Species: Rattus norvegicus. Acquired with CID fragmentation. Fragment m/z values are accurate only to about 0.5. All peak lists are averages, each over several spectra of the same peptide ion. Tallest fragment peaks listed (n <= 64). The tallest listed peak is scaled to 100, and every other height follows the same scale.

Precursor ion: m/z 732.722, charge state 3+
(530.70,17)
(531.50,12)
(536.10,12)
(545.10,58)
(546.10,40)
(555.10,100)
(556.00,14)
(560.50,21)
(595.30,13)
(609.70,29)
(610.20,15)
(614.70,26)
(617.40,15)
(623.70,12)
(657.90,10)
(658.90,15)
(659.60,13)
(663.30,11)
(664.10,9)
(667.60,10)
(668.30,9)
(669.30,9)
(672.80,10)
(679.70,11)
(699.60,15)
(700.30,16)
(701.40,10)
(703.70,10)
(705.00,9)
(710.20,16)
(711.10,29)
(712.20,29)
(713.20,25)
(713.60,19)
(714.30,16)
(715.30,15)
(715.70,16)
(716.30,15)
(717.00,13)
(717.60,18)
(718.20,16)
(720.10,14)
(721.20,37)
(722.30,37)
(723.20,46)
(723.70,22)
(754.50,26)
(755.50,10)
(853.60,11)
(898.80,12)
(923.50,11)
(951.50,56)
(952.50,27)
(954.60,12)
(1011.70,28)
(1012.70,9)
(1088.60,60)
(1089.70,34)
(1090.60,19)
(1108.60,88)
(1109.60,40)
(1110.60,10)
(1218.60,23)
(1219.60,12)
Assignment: GSRVTTYSVHPGTVHSELIR
Confidence: 99%
PTMs: none | Formula: C95H154N30O30 | Calculated monoisotopic mass: 2195.1447 Da | Intensity explained: 40% | Backbone bonds with an ion: 6 of 19 | Residues whose order the peaks leave open: G1-V9, P11-G12, S16-R20
Fragment assignments: {"b(10)++": 545.10, "y(10)++": 555.10, "y(5)": 617.40, "y(6)": 754.50, "y(6) isotope": 755.50, "y(7)": 853.60, "a(9)": 923.50, "b(9)": 951.50, "b(9) isotope": 952.50, "y(8)": 954.60, "y(9) or b(19)++": 1011.70, "b(10)": 1088.60, "b(10) isotope": 1089.70, "y(10)": 1108.60, "y(10) isotope": 1109.60}